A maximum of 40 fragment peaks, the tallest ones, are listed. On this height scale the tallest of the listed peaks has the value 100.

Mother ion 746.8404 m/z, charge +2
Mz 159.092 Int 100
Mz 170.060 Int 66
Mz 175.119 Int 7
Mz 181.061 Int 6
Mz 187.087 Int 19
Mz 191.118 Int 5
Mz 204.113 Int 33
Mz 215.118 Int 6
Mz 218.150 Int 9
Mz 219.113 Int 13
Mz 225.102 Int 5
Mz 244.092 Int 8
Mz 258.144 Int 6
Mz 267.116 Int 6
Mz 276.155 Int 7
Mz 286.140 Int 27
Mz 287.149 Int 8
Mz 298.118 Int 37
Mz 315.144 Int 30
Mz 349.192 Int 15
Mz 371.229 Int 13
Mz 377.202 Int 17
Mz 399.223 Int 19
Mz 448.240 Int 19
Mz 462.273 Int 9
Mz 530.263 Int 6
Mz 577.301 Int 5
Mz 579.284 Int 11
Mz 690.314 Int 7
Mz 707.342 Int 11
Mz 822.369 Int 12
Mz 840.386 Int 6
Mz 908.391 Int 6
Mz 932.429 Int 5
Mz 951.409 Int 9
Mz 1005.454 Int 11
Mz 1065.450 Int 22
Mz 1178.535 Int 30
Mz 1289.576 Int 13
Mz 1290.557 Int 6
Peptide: WQLNEDQMATEK
Estimated confidence: 0.99
Competing matches: -
Modifications: none
Chemical formula: C63H97N17O23S
Error: -0.1 ppm
Bond coverage: 9 of 11
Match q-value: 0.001
Precursor neutral mass: 1491.666 Da
Peak labels:
m/z 276.155: y(2)
m/z 377.202: y(3)
m/z 448.240: y(4)
m/z 579.284: y(5)
m/z 707.342: y(6)
m/z 822.369: y(7)
m/z 951.409: y(8)
m/z 1065.450: y(9)
m/z 1178.535: y(10)
m/z 315.144: b(2)
m/z 258.144: y(2)-H2O
m/z 690.314: y(6)-NH3
m/z 1289.576: y(11)-NH3
m/z 298.118: b(2)-NH3
m/z 287.149: a(2)
m/z 244.092: int(NE)
m/z 159.092: immonium W

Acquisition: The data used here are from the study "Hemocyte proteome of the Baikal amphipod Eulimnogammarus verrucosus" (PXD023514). The sample: organism: Eulimnogammarus verrucosus; material: hemocytes. The proteins underwent trypsin digestion. Source instrument: Q Exactive.